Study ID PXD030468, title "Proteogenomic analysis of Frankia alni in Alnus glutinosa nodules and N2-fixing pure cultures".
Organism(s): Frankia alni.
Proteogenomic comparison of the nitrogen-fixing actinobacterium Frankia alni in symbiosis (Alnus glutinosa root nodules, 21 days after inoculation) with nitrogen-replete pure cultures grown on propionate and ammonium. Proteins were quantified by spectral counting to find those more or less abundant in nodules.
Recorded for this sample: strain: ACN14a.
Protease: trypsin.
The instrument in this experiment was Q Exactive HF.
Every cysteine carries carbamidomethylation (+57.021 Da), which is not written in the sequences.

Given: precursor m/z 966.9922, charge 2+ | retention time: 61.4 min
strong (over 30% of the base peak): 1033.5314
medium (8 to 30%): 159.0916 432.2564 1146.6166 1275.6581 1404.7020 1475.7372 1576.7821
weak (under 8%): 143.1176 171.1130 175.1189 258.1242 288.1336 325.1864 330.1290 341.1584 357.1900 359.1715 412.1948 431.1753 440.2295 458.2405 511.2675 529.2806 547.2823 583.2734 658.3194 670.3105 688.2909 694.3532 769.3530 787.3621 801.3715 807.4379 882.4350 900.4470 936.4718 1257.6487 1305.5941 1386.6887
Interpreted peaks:
| m/z | ion |
|---|---|
| 175.1189 | y1 |
| 432.2564 | y4 |
| 547.2823 | y5 |
| 694.3532 | y6 |
| 807.4379 | y7 |
| 936.4718 | y8 |
| 1033.5314 | y9 |
| 1146.6166 | y10 |
| 1275.6581 | y11 |
| 1404.7020 | y12 |
| 1475.7372 | y13 |
| 1576.7821 | y14 |
| 171.1130 | b2 |
| 357.1900 | b3 |
| 458.2405 | b4 |
| 529.2806 | b5 |
| 658.3194 | b6 |
| 787.3621 | b7 |
| 900.4470 | b8 |
| 1386.6887 | b12 |
| 1257.6487 | y11-H2O |
| 440.2295 | b4-H2O |
| 511.2675 | b5-H2O |
| 769.3530 | b7-H2O |
| 882.4350 | b8-H2O |
| 143.1176 | a2 |
| 258.1242 | int(AW) |
| 288.1336 | int(WT) |
| 330.1290 | int(AEE) |
| 341.1584 | int(AWT-H2O) |
| 359.1715 | int(AWT) |
| 431.1753 | int(TAEE) |
| 159.0916 | imm. W |
Proposed sequence: VAWTAEELPELFDSAVR (99%)
Mods: none
Molecular formula: C88H133N21O28
Theoretical neutral mass: 1931.9629 Da
Precursor error: +3.6 ppm
Protein: biotin carboxylase (accC, Q0RRE8)
Position in protein: 169-185